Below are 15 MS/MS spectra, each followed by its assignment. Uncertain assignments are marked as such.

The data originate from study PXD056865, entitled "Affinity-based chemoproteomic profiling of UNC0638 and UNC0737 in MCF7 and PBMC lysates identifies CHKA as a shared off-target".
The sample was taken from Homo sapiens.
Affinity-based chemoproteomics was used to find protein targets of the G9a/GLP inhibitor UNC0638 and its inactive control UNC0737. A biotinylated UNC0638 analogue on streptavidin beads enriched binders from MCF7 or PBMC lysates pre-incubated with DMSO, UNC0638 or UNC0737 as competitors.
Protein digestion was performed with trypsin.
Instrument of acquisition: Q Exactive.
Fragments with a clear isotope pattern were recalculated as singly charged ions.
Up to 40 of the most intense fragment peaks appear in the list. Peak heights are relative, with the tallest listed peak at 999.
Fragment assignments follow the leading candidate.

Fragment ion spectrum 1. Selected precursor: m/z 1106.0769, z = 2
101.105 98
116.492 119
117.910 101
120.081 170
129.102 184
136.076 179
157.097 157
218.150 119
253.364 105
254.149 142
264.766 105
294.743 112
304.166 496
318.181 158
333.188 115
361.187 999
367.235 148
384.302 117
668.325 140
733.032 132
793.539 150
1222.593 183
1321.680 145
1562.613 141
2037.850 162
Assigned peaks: y2 = 218.15 | y6 = 668.33 | y12 = 1222.59 | y13 = 1321.68 | b1 = 157.10 | b2 = 304.17 | b3 = 361.19 | a1 = 129.10 | a3 = 333.19 | internal PVG = 254.15 | internal PVGI = 367.24 | imm F = 120.08 | imm Y = 136.08
Proposed sequence: (carb)-IFGYPVGIVGNNGVLFSESAK - 0.40
Measured neutral mass: 2210.139 Da

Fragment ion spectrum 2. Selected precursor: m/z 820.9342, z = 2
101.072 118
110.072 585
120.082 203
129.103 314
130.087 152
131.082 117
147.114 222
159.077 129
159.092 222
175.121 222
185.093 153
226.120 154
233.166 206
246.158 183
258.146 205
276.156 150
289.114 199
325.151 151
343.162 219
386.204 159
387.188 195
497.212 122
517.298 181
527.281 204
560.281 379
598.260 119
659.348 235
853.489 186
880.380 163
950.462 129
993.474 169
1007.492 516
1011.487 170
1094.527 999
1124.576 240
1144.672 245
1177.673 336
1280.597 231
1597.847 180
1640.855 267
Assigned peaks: y1 = 147.11 | y2 = 276.16 | y4 = 517.30 | y10 = 1144.67 | b3 = 289.11 | b5 = 497.21 | b6 = 598.26 | b10 = 1011.49 | b11 = 1124.58 | y1-18 = 129.10 | y1-17 = 130.09 | y2-18 = 258.15 | y3-18 = 386.20 | y3-17 = 387.19 | b9-18 = 880.38 | b10-18 = 993.47 | precursor = 1640.86 | imm Q = 101.07 | imm H = 110.07
Proposed sequence: (carb)-SSAAHTQATLLLQEK - 0.85
Precursor mass error: +0.5 ppm | Share of listed intensity explained: 43% | Measured neutral mass: 1639.854 Da

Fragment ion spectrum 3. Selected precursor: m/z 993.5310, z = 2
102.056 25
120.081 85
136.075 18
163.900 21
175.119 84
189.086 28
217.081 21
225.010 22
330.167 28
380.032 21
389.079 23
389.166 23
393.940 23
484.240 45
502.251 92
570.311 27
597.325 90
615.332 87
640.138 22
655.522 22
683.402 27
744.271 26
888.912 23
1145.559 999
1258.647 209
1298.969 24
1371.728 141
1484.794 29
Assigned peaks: y1 = 175.12 | y11 = 1145.56 | y12 = 1258.65 | y13 = 1371.73 | y14 = 1484.79 | b4 = 389.17 | b5 = 502.25 | b6 = 615.33 | b5-18 = 484.24 | b6-18 = 597.33 | internal TS = 189.09 | internal SE = 217.08 | internal SEL = 330.17 | imm E = 102.06
Proposed sequence: ATSELILLPVTGLECVGDR - 0.90
Precursor mass error: -1.4 ppm | Share of listed intensity explained: 83% | Measured neutral mass: 1985.047 Da

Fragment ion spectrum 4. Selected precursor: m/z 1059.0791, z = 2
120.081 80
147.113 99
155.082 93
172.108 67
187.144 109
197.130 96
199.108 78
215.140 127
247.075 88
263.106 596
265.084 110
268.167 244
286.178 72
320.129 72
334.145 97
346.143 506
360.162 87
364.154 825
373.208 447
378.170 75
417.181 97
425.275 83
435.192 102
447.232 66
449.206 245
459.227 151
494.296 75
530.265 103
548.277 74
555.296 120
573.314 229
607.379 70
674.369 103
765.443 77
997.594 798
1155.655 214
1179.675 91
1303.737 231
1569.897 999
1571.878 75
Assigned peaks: y1 = 147.11 | y3 = 373.21 | y5 = 573.31 | y6 = 674.37 | y9 = 997.59 | y11 = 1155.66 | y15 = 1569.90 | b2 = 263.11 | b3 = 364.15 | b5 = 548.28 | b3-18 = 346.14 | b4-18 = 459.23 | b5-18 = 530.27 | internal PG = 155.08 | internal TI-28 = 187.14 | internal TI-18 = 197.13 | internal TP = 199.11 | internal TI = 215.14 | internal M(diox)T-18 = 247.08 | internal M(diox)T = 265.08 | internal PGL = 268.17 | internal TIA = 286.18 | internal M(diox)TI-18 = 360.16 | internal M(diox)TI = 378.17 | internal TPLL = 425.28 | internal M(diox)TIA = 449.21 | imm F = 120.08
Proposed sequence: VM(diox)TIAPGLFGTPLLTSLPEK - 0.40
Measured neutral mass: 2116.144 Da

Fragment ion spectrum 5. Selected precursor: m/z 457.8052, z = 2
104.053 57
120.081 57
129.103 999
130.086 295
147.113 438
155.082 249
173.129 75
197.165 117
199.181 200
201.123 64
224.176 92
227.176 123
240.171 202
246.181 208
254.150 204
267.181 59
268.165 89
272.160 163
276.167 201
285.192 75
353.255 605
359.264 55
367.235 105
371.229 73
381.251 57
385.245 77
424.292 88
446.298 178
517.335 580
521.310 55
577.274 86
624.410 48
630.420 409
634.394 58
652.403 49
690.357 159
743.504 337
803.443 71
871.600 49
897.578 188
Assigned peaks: y1 = 147.11 | y2 = 246.18 | y3 = 359.26 | y4 = 446.30 | y5 = 517.34 | y6 = 630.42 | y7 = 743.50 | b2 = 285.19 | y1-18 = 129.10 | y1-17 = 130.09 | b2-18 = 267.18 | b2-17 = 268.17 | b3-17 = 381.25 | b6-17 = 652.40 | internal LAS-18 = 254.15 | internal LAS = 272.16 | internal ASLV = 371.23 | internal LLAS = 385.25
Proposed sequence: (carb)-KLLASLVK - 0.90
Precursor mass error: -0.2 ppm | Share of listed intensity explained: 60% | Measured neutral mass: 913.596 Da

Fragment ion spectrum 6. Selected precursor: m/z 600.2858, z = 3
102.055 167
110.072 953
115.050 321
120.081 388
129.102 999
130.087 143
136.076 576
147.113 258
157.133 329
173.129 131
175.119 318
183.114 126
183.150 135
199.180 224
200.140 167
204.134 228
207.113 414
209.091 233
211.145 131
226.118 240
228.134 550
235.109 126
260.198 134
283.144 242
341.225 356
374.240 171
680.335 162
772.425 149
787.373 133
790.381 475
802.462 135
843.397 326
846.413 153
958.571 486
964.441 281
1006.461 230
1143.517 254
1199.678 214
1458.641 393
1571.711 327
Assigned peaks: y1 = 147.11 | y2 = 204.13 | y6 = 680.34 | y7 = 843.40 | y8 = 1006.46 | y9 = 1143.52 | y13 = 1571.71 | b1 = 115.05 | b2 = 228.13 | b3 = 341.23 | b12 = 1458.64 | y1-18 = 129.10 | y1-17 = 130.09 | a2 = 200.14 | imm H = 110.07 | imm Y = 136.08
Proposed sequence: (carb)-ALLNNSHYYHMAHGK - 0.90
Precursor mass error: -0.8 ppm | Share of listed intensity explained: 53% | Measured neutral mass: 1797.836 Da

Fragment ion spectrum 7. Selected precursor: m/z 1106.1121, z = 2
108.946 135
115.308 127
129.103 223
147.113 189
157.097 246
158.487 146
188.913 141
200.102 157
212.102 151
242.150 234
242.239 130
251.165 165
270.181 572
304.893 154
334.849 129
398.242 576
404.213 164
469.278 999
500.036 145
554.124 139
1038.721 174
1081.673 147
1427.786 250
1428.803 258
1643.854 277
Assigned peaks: y1 = 147.11 | y3 = 404.21 | y12 = 1427.79 | y14 = 1643.85 | b1 = 157.10 | b2 = 270.18 | b3 = 398.24 | b4 = 469.28 | a1 = 129.10 | internal QA = 200.10 | internal LQ = 242.15
Proposed sequence: (carb)-LLQAVTDLGWSRPTLIQEK - 0.40
Measured neutral mass: 2210.210 Da

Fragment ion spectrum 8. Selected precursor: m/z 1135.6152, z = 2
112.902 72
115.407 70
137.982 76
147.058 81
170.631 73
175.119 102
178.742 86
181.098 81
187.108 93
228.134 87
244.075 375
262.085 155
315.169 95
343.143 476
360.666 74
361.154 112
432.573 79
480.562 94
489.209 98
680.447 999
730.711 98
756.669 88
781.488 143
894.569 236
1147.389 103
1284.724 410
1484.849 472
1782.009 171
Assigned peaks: y1 = 175.12 | y6 = 680.45 | y7 = 781.49 | y8 = 894.57 | y12 = 1284.72 | y14 = 1484.85 | y17 = 1782.01 | b2 = 262.09 | b3 = 361.15 | b4 = 489.21 | b2-18 = 244.08 | b3-18 = 343.14 | a1 = 147.06 | internal SV = 187.11 | internal VQ = 228.13
Proposed sequence: (carb)-MSVQPTVSLGGFEITPPVVLR - 0.35
Measured neutral mass: 2269.216 Da

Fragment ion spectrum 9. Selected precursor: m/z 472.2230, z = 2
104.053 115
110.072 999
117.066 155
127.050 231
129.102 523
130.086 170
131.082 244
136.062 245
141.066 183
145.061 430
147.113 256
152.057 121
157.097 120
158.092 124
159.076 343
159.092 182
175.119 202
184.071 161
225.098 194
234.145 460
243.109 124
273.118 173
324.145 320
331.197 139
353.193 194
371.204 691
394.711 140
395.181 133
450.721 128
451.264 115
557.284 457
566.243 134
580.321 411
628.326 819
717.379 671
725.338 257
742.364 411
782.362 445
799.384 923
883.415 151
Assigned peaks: y1 = 147.11 | y2 = 234.15 | y3 = 371.20 | y4 = 557.28 | y5 = 628.33 | y6 = 742.36 | y7 = 799.38 | b1 = 145.06 | y1-18 = 129.10 | y1-17 = 130.09 | y3-18 = 353.19 | y6-17 = 725.34 | y7-17 = 782.36 | b2-18 = 184.07 | a1 = 117.07 | internal HS = 225.10 | internal GNA = 243.11 | internal WH = 324.15 | internal AWH = 395.18 | imm H = 110.07 | imm W = 159.09
Proposed sequence: (carb)-TGNAWHSK - 0.90
Precursor mass error: +0.7 ppm | Share of listed intensity explained: 68% | Measured neutral mass: 942.431 Da

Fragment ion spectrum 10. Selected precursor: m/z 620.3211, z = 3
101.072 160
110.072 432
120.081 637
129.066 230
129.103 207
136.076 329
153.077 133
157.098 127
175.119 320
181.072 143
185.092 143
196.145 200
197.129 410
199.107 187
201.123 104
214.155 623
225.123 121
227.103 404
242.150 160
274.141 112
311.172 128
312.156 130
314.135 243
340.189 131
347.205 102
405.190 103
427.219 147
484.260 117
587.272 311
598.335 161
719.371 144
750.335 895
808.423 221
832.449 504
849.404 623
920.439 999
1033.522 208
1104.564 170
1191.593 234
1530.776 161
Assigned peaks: y1 = 175.12 | y3 = 347.21 | y4 = 484.26 | y5 = 587.27 | y6 = 750.34 | y7 = 849.40 | y8 = 920.44 | y9 = 1033.52 | y10 = 1104.56 | y11 = 1191.59 | y14 = 1530.78 | b2 = 242.15 | b2-17 = 225.12 | b3-18 = 311.17 | b3-17 = 312.16 | b8-18 = 808.42 | a1 = 101.07 | a2 = 214.16 | internal SP-28 = 157.10 | internal SP = 185.09 | internal PE-28 = 199.11 | internal IS = 201.12 | internal PE = 227.10 | internal SPE = 314.14 | internal PEL = 340.19 | internal ISPE = 427.22 | imm H = 110.07 | imm Y = 136.08
Proposed sequence: QISPELSALAVYCHATR - 0.99
Precursor mass error: +0.4 ppm | Share of listed intensity explained: 73% | Measured neutral mass: 1857.941 Da

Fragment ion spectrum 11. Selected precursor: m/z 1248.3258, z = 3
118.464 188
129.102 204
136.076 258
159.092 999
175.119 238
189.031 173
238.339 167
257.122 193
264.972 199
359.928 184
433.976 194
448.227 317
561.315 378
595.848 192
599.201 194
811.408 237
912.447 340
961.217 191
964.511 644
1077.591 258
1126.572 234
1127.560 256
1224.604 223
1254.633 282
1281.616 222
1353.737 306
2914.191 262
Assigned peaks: y1 = 175.12 | y3 = 448.23 | y4 = 561.32 | y6 = 811.41 | y7 = 912.45 | y9 = 1126.57 | y10 = 1254.63 | y11 = 1353.74 | b10 = 964.51 | b11 = 1077.59 | internal GAQ = 257.12 | imm Y = 136.08 | imm W = 159.09
Proposed sequence: LPQALANGAQLLLLGSAGPTMENQVQTLTSYLWSR selected as M+1 - 0.90
Share of listed intensity explained: 62% | Measured neutral mass: 3741.956 Da (M+1 peak)

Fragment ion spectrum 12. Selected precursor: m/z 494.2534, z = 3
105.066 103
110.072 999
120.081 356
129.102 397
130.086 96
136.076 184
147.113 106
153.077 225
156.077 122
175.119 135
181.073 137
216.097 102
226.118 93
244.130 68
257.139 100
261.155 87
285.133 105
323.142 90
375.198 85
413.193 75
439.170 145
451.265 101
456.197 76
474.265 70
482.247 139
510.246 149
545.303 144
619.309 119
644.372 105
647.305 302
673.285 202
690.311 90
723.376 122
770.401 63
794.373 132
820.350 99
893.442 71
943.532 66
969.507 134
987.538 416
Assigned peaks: y1 = 147.11 | y2 = 261.16 | y3 = 375.20 | y4 = 474.27 | y5 = 545.30 | y6 = 644.37 | b1 = 181.07 | b4 = 456.20 | b6 = 690.31 | y1-18 = 129.10 | y1-17 = 130.09 | y2-17 = 244.13 | a1 = 153.08 | internal AGP = 226.12 | internal HF-28 = 257.14 | internal HF = 285.13 | imm H = 110.07 | imm F = 120.08
Proposed sequence: (carb)-HFAGPHFVAVNNK - 0.50
Measured neutral mass: 1479.738 Da

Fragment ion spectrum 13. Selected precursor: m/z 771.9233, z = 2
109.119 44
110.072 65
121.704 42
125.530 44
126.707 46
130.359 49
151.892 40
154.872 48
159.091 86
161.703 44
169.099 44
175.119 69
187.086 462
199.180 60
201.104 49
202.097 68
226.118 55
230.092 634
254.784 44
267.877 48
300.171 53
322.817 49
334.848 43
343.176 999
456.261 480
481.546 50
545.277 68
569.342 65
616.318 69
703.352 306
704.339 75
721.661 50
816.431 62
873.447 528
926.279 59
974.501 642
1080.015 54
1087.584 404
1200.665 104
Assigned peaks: y1 = 175.12 | y4 = 545.28 | y5 = 616.32 | y6 = 703.35 | y7 = 816.43 | y8 = 873.45 | y9 = 974.50 | y10 = 1087.58 | y11 = 1200.67 | b1 = 230.09 | b2 = 343.18 | b3 = 456.26 | b4 = 569.34 | a1 = 202.10 | imm W = 159.09
Proposed sequence: (carb)-WLLLTGISAQQNR - 0.90
Precursor mass error: +0.4 ppm | Share of listed intensity explained: 74% | Measured neutral mass: 1541.832 Da

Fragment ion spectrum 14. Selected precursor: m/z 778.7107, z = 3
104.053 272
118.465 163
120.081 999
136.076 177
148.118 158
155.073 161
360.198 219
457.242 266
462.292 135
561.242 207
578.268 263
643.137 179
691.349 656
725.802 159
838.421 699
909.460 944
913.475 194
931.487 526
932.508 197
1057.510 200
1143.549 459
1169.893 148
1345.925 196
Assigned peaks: y4 = 360.20 | y5 = 578.27 | y6 = 691.35 | y7 = 838.42 | y8 = 909.46 | y10 = 1143.55 | b9 = 931.49 | y5-17 = 561.24 | b9-18 = 913.48 | b9-18^2 = 457.24 | imm M = 104.05 | imm F = 120.08
Proposed sequence: DRLSASSLTMESFAFLW(diox)AGGR - 0.40
Measured neutral mass: 2333.110 Da

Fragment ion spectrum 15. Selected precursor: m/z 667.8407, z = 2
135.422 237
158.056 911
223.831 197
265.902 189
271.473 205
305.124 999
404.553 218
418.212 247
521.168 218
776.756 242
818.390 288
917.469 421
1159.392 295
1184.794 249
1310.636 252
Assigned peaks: y7 = 917.47 | b1 = 158.06 | b2 = 305.12 | b3 = 418.21
Proposed sequence: (carb)-NFIVWLEDQK - 0.40
Measured neutral mass: 1333.667 Da